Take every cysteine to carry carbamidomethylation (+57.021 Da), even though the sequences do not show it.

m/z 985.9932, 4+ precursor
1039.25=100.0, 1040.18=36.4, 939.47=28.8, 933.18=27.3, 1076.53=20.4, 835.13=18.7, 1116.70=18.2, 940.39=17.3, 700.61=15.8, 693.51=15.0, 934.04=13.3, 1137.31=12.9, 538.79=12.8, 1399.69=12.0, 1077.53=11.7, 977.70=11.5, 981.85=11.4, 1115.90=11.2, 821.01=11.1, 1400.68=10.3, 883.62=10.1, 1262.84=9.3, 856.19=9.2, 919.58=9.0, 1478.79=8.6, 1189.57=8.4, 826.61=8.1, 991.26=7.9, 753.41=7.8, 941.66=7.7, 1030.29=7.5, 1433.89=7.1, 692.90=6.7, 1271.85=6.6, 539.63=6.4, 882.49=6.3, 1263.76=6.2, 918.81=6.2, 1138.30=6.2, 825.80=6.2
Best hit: unassigned
Neutral mass: 3939.944 Da

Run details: organism=Homo sapiens. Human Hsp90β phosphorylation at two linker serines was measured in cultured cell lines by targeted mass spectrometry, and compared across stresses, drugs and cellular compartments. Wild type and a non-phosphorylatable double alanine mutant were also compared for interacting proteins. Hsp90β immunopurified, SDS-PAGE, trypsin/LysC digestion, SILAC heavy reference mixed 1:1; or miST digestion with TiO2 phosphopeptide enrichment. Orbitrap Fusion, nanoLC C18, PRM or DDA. Spectra were acquired on Orbitrap Fusion. Fragment tolerance: 0.5 m/z.